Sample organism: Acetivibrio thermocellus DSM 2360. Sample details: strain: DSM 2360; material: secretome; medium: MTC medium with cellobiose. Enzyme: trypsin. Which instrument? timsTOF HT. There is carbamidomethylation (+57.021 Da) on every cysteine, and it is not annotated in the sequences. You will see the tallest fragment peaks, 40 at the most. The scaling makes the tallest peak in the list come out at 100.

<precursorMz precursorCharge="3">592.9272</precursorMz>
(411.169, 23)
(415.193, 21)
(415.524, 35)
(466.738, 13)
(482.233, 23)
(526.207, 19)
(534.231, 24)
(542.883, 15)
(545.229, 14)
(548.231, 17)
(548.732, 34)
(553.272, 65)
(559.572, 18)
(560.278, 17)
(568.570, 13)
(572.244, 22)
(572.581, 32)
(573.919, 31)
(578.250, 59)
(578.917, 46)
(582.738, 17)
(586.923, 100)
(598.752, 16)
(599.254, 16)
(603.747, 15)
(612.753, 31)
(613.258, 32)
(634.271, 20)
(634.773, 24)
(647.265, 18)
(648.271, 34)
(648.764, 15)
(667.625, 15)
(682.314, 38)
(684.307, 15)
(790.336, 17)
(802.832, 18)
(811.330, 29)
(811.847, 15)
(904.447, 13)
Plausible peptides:
1. GPETVELTTEEAYSGR, carrying a calcium ion in place of two protons (+37.947 Da) at an undetermined site (possible, 40%)
Neutral mass: 1775.760 Da
Annotation:
(411.169, 23) unassigned
(415.193, 21) unassigned
(415.524, 35) unassigned
(466.738, 13) unassigned
(482.233, 23) y4
(526.207, 19) y9++
(534.231, 24) unassigned
(542.883, 15) unassigned
(545.229, 14) unassigned
(548.231, 17) unassigned
(548.732, 34) unassigned
(553.272, 65) y5
(559.572, 18) unassigned
(560.278, 17) unassigned
(568.570, 13) unassigned
(572.244, 22) unassigned
(572.581, 32) unassigned
(573.919, 31) y15+++
(578.250, 59) unassigned
(578.917, 46) unassigned
(582.738, 17) y10++
(586.923, 100) precursor-H2O+++
(598.752, 16) unassigned
(599.254, 16) unassigned
(603.747, 15) unassigned
(612.753, 31) unassigned
(613.258, 32) unassigned
(634.271, 20) unassigned
(634.773, 24) unassigned
(647.265, 18) y11++
(648.271, 34) unassigned
(648.764, 15) unassigned
(667.625, 15) unassigned
(682.314, 38) y6
(684.307, 15) unassigned
(790.336, 17) unassigned
(802.832, 18) y14-H2O++
(811.330, 29) unassigned
(811.847, 15) y14++
(904.447, 13) unassigned